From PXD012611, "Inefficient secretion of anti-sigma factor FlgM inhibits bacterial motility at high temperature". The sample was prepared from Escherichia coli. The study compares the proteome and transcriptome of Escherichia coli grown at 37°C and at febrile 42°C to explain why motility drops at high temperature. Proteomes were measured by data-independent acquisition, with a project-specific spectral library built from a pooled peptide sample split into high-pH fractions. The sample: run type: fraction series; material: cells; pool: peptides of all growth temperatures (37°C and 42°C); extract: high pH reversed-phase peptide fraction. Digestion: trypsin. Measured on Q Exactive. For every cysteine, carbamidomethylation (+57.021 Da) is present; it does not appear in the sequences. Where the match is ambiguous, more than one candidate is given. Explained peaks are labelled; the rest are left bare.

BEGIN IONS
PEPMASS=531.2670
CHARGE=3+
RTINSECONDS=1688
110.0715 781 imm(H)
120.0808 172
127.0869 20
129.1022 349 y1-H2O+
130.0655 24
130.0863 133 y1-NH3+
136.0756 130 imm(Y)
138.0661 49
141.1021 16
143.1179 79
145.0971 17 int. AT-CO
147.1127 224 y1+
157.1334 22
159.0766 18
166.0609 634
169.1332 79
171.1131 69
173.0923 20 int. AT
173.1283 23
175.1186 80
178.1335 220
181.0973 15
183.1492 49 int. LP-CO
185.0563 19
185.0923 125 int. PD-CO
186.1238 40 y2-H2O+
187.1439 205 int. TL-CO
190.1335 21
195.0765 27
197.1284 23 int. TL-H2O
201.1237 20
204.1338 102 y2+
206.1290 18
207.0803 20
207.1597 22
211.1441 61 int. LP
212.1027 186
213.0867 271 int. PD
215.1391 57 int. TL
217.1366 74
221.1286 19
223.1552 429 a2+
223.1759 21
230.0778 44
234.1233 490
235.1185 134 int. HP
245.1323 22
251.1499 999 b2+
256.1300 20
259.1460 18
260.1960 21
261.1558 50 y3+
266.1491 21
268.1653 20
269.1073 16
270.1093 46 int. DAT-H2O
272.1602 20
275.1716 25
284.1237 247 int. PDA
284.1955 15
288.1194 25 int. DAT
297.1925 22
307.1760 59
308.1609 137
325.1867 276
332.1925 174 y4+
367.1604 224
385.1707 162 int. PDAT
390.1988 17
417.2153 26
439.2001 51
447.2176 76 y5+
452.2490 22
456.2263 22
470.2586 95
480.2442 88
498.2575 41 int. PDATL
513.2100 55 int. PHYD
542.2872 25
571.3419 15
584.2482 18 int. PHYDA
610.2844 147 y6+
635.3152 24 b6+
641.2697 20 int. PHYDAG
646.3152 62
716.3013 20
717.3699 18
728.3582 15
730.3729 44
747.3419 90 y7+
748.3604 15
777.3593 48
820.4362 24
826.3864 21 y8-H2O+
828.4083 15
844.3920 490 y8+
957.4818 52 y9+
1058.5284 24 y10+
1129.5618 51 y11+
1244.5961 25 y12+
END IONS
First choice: LHPDATLPHYDAGGK 99%
Modified residues: none | Molecular formula: C71H106N20O22 | Theoretical neutral mass: 1590.7791 Da | Error: +0.1 ppm | Intensity explained: 60% | Protein's organism: Escherichia coli | Observed mass: 1590.779 Da | Order not fixed by the main ion series: L1-H2